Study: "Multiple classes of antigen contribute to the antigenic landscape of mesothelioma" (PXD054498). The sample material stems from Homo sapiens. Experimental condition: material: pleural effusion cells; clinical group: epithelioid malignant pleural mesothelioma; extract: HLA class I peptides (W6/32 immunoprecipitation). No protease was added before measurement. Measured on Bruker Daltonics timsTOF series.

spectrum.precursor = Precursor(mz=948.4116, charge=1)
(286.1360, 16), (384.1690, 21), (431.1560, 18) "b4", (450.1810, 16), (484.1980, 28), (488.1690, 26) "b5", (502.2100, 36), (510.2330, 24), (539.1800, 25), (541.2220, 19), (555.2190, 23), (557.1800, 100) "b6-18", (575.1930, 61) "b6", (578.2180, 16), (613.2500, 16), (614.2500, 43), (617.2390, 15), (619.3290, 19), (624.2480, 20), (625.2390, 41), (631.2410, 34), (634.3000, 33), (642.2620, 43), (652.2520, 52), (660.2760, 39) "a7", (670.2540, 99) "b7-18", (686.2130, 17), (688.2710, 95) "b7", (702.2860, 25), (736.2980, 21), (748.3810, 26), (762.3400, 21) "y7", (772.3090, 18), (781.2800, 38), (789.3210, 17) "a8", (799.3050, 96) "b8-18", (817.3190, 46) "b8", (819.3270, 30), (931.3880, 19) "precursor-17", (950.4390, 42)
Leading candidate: GEEDGSLEL
Reliability: secure
Other possibilities: nothing close
Calculated mass: 947.4084 Da | Backbone bonds with an ion: 6 of 8 | Protein match: TBC1 domain family member 16 (TBC1D16, Q8TBP0) | Residues: 207-215 | Organism: Homo sapiens | Measured neutral mass: 947.404 Da